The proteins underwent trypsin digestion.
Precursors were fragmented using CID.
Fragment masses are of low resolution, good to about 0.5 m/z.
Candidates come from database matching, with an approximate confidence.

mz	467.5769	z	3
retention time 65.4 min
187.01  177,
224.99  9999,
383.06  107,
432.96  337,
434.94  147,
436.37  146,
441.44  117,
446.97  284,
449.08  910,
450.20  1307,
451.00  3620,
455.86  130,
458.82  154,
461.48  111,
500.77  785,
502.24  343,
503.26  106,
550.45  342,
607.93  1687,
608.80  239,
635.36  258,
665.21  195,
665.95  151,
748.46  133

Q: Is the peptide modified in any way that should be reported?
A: None.

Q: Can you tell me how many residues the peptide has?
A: 12 residues long.

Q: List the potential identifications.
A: ADDVTHFLDVIR
Posterior probability: 99%

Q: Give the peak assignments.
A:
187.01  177 [n/a],
224.99  9999 [n/a],
383.06  107 [n/a],
432.96  337 [n/a],
434.94  147 [n/a],
436.37  146 [n/a],
441.44  117 [n/a],
446.97  284 [n/a],
449.08  910 [n/a],
450.20  1307 [b8++ or y7++],
451.00  3620 [n/a],
455.86  130 [n/a],
458.82  154 [n/a],
461.48  111 [n/a],
500.77  785 [y8++],
502.24  343 [n/a],
503.26  106 [n/a],
550.45  342 [y9++],
607.93  1687 [y10++],
608.80  239 [n/a],
635.36  258 [n/a],
665.21  195 [n/a],
665.95  151 [n/a],
748.46  133 [n/a]

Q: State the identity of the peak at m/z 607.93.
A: It is y10++ at m/z 607.93: the last 10 residues (DVTHFLDVIR), charge 2+.

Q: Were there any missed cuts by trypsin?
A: None present.

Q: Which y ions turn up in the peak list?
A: y8, y9 and y10.